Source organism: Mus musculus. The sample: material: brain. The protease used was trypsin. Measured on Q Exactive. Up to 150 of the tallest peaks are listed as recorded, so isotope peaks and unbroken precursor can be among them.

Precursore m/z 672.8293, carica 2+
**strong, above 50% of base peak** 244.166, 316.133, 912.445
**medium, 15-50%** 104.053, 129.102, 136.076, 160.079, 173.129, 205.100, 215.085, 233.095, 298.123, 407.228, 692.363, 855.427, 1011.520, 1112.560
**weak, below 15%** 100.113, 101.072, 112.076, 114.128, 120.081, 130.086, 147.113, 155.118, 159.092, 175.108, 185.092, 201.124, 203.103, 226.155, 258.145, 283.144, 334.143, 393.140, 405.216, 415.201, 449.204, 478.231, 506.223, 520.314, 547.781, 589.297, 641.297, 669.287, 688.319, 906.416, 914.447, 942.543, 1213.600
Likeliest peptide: MTTVGYGDIYPK (99%)
Formula: C61H93N13O19S; Calculated monoisotopic mass: 1343.6431 Da; Matched intensity: 82%; Bond coverage: 10 of 11; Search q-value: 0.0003; Specificity: one end was not made by the enzyme; Order not shown by the fragments: G7-D8
Fragment ions:
y8: 912.45
y2: 244.17
b3-H2O: 316.13
int(TV-CO): 173.13
a2: 205.10
imm M: 104.05
y9: 1011.52
b2-H2O: 215.09
y3: 407.23
y10: 1112.56
b2: 233.10
y6: 692.36
y7: 855.43
y1-H2O: 129.10
imm Y: 136.08
int(TV): 201.12
y1: 147.11
y4: 520.31
int(TT-H2O): 185.09
b3: 334.14
y2-H2O: 226.16
y11: 1213.60
b4-H2O: 415.20
y1-NH3: 130.09
int(TT): 203.10
int(GYGD): 393.14
int(TVG): 258.15
y10-H2O++: 547.78
int(TT-CO): 175.11
int(YGDI): 449.20